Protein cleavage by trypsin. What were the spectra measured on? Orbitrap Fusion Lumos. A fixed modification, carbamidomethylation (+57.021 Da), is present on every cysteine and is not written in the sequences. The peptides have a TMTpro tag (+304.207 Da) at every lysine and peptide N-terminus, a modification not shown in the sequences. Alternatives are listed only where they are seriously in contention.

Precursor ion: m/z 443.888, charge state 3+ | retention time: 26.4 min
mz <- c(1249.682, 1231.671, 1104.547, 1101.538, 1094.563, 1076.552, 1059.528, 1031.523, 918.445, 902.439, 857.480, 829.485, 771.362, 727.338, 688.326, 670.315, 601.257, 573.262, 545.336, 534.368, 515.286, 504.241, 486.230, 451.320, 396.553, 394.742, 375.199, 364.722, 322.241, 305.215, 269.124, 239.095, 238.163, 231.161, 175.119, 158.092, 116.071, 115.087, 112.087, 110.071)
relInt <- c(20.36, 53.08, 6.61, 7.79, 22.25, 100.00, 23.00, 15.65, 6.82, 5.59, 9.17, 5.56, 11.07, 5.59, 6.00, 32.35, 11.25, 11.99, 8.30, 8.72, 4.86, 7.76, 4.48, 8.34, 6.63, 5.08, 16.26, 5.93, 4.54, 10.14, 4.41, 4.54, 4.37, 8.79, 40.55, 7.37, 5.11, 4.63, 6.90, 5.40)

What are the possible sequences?
RTPS[Phospho]EAER
Probability: 90%
Other possibilities: RT[Phospho]PSEAER, 5%
The site of the modification is ambiguous.

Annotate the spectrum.
175.119 [y1+]; 670.315 [y6-H3PO4+]; 375.199 [y3+]; 573.262 [y5-H3PO4+]; 771.362 [y7-H3PO4+]; 305.215 [cleaved tag]; 857.480 [b5-H3PO4+]; 231.161 [b1++]; 534.368 [a2+]; 545.336 [b2-NH3+]; 504.241 [y4+]; 158.092 [y1-NH3+]; 112.087 [immonium R-NH3]; 364.722 [b4-H3PO4++]; 486.230 [y4-H2O+]

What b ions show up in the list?
b1.

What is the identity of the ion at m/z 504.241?
The ion y4+ accounts for m/z 504.241: the last 4 residues (EAER), charge 1+.